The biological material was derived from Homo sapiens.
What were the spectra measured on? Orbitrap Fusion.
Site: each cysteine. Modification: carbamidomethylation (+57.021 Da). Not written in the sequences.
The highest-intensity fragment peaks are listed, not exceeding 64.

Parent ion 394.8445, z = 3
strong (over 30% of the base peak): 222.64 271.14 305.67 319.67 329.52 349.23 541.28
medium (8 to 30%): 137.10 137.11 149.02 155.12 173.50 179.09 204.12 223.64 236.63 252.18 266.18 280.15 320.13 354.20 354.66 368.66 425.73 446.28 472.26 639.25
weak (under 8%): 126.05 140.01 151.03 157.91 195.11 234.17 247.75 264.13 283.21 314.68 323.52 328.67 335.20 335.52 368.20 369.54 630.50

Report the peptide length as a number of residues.
It has 9 residues.

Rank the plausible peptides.
R[Label:13C(6)15N(4)]VS[Phospho]HS[Phospho]PPPK[Label:13C(6)15N(2)]
How sure: near certain, 99%

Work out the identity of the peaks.
y1-H2O 137.11, y1 155.12, y4 2+ 223.64, y2-H2O 234.17, b4-H3PO4 2+ 236.63, y2 252.18, b2 266.18, b5-H3PO4 2+ 320.13, b3-H3PO4 335.20, y3 349.23, b6-H3PO4 2+ 368.66, y4 446.28, b4-H3PO4 472.26, b5-H3PO4 639.25